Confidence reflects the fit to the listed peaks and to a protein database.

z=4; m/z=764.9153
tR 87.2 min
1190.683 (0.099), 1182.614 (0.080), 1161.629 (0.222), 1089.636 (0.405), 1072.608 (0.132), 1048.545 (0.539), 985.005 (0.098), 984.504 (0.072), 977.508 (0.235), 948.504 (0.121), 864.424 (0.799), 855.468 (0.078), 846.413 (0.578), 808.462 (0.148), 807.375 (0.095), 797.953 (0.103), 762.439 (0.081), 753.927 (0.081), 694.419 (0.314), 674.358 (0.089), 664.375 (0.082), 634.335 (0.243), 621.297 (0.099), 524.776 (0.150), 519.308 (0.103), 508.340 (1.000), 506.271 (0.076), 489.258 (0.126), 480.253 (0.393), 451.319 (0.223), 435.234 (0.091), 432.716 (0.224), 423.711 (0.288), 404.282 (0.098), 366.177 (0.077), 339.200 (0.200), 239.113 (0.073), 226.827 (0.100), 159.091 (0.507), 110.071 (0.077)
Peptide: (tmtpro)-VDDETLALWDAPVHTPALNWGK(tmtpro)
Chance of being right: 99%
Could also be: -
PTMs: a TMTpro tag on the N-terminus and a TMTpro tag on K22
Intensity explained: 79%
Bond coverage: 17 of 21
Peak annotations:
immonium H: 110.07
immonium W: 159.09
int(HT): 239.11
y3-NH3++: 339.20
b1+: 404.28
int(PVHT): 435.23
y1+: 451.32
y2+: 508.34
b2+: 519.31
b3+: 634.34
y9++: 664.38
y3+: 694.42
y11-NH3++: 753.93
y11++: 762.44
y12++: 797.95
y4+: 808.46
b5-H2O+: 846.41
y13++: 855.47
b5+: 864.42
y14++: 948.50
b6+: 977.51
b15++: 984.50
b15++ isotope: 985.01
b7+: 1048.55
y7-NH3+: 1072.61
y7+: 1089.64
b8+: 1161.63
y8+: 1190.68

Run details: The digestion used trypsin. Measurements were performed with Orbitrap Fusion Lumos as the instrument.